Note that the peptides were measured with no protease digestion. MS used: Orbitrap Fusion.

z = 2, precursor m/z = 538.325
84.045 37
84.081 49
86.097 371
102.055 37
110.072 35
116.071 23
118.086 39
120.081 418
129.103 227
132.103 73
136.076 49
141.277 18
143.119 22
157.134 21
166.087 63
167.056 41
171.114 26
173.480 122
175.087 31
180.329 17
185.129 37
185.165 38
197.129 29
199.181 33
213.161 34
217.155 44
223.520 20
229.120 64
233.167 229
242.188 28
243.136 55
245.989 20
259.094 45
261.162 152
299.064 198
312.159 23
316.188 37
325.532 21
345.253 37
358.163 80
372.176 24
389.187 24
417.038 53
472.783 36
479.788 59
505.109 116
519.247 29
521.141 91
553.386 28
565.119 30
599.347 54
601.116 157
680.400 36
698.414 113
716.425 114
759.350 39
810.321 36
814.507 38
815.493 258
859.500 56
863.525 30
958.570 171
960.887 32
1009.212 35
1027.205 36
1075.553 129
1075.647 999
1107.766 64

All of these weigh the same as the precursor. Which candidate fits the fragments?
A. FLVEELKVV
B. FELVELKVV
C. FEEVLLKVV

Option: A; peptide: FLVEELKVV.

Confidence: high
Interpreted peaks: 1075.647 parent | 120.081 imm F | 86.097 imm L/I | 815.493 y7 | 233.167 a2 | 958.570 b8 | 261.162 b2 | 716.425 y6 | 698.414 y6-H2O | 358.163 int VEE | 479.788 b8^2 | 859.500 b7 | 84.081 imm K-NH3 | 217.155 y2 | 118.086 y1 | 84.045 imm E-H2O | 345.253 y3 | 102.055 imm E